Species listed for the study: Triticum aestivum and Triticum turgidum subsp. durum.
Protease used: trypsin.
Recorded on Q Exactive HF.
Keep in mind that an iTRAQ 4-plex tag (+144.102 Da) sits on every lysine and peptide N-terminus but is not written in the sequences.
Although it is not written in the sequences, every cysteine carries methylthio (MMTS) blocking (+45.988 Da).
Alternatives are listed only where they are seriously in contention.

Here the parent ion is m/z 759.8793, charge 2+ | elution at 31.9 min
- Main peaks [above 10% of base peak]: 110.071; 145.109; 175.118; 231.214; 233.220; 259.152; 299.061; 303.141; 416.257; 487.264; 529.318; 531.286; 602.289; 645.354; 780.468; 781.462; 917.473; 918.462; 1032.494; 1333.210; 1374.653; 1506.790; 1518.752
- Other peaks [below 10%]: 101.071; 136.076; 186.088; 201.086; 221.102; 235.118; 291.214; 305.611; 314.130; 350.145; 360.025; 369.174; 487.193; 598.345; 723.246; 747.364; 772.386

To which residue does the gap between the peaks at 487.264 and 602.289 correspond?
The step is 115.025; aspartate (D) has residue mass 115.027 and matches it.

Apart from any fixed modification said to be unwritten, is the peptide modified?
Negative.

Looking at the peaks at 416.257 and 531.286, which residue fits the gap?
Observed difference: 115.029. Matching residue: aspartate (D). Residue mass: 115.027.

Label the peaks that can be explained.
101.07 (imm Q); 145.11 (whole tag); 175.12 (y1+); 259.15 (b1+); 416.26 (y3+); 487.26 (b3+); 531.29 (y4+); 602.29 (b4+); 747.36 (y6+); 772.39 (b6+); 917.47 (y8+); 1032.49 (y9+); 1518.75 (parent+)

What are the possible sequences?
  NLDDGITDDQLR | 99%

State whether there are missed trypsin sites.
Missed cleavages: none.

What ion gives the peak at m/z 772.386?
Ion: b6+. m/z: 772.386. Corresponds to the first 6 residues (NLDDGI), charge 1+.

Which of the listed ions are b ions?
b1, b3, b4 and b6.

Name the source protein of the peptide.
Polyadenylate-binding protein (TRITD_2Bv1G180060, A0A9R1PTG4, Triticum turgidum), residues 309 to 320 (other genes whose proteins hold it: 5).